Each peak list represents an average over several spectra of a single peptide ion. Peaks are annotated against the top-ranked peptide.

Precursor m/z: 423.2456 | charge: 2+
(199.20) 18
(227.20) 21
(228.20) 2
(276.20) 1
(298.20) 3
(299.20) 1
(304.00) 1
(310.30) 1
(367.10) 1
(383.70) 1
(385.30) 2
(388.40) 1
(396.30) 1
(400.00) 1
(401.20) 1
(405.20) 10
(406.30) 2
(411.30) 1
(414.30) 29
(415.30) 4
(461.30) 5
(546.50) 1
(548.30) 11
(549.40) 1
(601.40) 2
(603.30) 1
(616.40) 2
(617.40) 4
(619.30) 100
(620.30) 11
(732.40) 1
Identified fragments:
a2+	199.20
b2+	227.20
y2+	276.20
b3+	298.20
b4+	385.30
y4+	461.30
y5+	548.30
y5+ isotope	549.40
y6-H2O+	601.40
y6+	619.30
y6+ isotope	620.30
Best match: IIASGQTR - confident, 99%
Modifications: none
Elemental formula: C35H64N12O12
Explained intensity: 72%
Species: Schizosaccharomyces pombe

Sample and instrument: In terms of species, the sample is from Schizosaccharomyces pombe. Dissociation method: CID. Fragment masses are of low resolution, good to about 0.5 m/z.